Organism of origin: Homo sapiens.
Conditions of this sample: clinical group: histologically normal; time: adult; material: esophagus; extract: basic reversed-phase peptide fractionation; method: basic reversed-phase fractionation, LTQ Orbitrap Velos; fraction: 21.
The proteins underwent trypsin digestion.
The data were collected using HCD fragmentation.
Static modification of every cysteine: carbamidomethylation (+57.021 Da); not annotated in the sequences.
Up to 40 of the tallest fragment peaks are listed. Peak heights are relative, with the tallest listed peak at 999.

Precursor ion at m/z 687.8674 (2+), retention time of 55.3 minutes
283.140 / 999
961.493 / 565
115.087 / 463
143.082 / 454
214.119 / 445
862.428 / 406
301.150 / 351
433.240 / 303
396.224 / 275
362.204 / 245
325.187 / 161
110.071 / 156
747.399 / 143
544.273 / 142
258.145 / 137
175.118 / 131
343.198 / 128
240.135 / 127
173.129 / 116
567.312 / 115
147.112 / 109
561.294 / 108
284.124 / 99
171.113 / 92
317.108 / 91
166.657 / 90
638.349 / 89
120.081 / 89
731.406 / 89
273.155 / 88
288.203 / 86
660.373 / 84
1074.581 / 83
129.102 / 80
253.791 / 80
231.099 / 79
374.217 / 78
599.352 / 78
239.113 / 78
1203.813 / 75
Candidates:
1) [Carbamyl]-VASIVDSVQASQK | 99%
Mods: carbamylation on the N-terminus | Bond coverage: 11 of 12 | Protein: Caveolae-associated protein 4 (CAVIN4, Q5BKX8) | Protein positions: 40-52 | Taxon: Homo sapiens | Stretches of unproven order: S11-Q12
Assigned peaks: {"115.087": "a1", "129.102": "y1-H2O", "143.082": "b1", "147.112": "y1", "214.119": "b2", "258.145": "y2-NH3", "273.155": "a3", "283.140": "b3-H2O", "301.150": "b3", "362.204": "y3", "396.224": "b4-H2O", "433.240": "y4", "544.273": "y5-NH3", "561.294": "y5", "660.373": "y6", "747.399": "y7", "862.428": "y8", "961.493": "y9", "1074.581": "y10"}